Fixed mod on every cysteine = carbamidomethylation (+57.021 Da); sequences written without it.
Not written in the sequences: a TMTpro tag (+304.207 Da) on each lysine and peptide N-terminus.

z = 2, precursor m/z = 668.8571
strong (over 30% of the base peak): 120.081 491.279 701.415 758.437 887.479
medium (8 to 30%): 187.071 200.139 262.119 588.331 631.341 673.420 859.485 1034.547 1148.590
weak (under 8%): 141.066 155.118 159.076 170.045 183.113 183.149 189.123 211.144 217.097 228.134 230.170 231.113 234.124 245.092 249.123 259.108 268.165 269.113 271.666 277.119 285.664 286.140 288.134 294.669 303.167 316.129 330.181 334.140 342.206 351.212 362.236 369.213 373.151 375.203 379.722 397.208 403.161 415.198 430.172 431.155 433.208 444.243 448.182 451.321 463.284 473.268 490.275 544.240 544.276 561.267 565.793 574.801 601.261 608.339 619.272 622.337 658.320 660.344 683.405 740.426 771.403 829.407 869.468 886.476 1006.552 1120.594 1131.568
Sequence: GEPLGEFNLG [0.99]
Modified residues: only the fixed ones | Elemental formula: C54[13C]7H94N12[15N]2O19 | Calculated monoisotopic mass: 1335.6995 Da | Precursor error: +0.1 ppm | Intensity explained: 86% | Protein match: Phosphatidylserine decarboxylase proenzyme, mitochondrial (Pisd, Q8BSF4) | Observed mass: 1335.700 Da
Annotated peaks:
m/z 120.081: imm(F)
m/z 159.076: int GE-CO
m/z 183.149: int PL-CO
m/z 187.071: int GE
m/z 189.123: y2
m/z 200.139: int NL-CO
m/z 211.144: int PL
m/z 228.134: int NL
m/z 234.124: int FN-CO
m/z 249.123: int EF-CO
m/z 259.108: int EF-H2O
m/z 262.119: int FN
m/z 268.165: int PLG
m/z 277.119: int EF
m/z 286.140: y3-NH3
m/z 303.167: y3
m/z 316.129: int GEF-H2O
m/z 334.140: int GEF
m/z 362.236: b1
m/z 375.203: int FNL
m/z 397.208: int EPLG
m/z 433.208: y4-NH3
m/z 448.182: int GEFN
m/z 463.284: a2
m/z 473.268: b2-H2O
m/z 491.279: b2
m/z 544.276: int PLGEF
m/z 561.267: y5-H2O
m/z 588.331: b3
m/z 619.272: y6-NH3
m/z 658.320: int PLGEFN
m/z 660.344: parent-NH3²⁺
m/z 673.420: a4
m/z 683.405: b4-H2O
m/z 701.415: b4
m/z 740.426: b5-H2O
m/z 758.437: b5
m/z 829.407: y8-NH3
m/z 859.485: a6
m/z 869.468: b6-H2O
m/z 887.479: b6
m/z 1006.552: a7
m/z 1034.547: b7
m/z 1120.594: a8
m/z 1131.568: b8-NH3
m/z 1148.590: b8

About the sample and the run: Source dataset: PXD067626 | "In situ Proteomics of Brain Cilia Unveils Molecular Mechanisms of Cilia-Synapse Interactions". Species sampled: Mus musculus. Conditions of this sample: extract: streptavidin-enriched biotinylated proteins; fraction: fraction 4. enzyme=trypsin. Fragmented using HCD.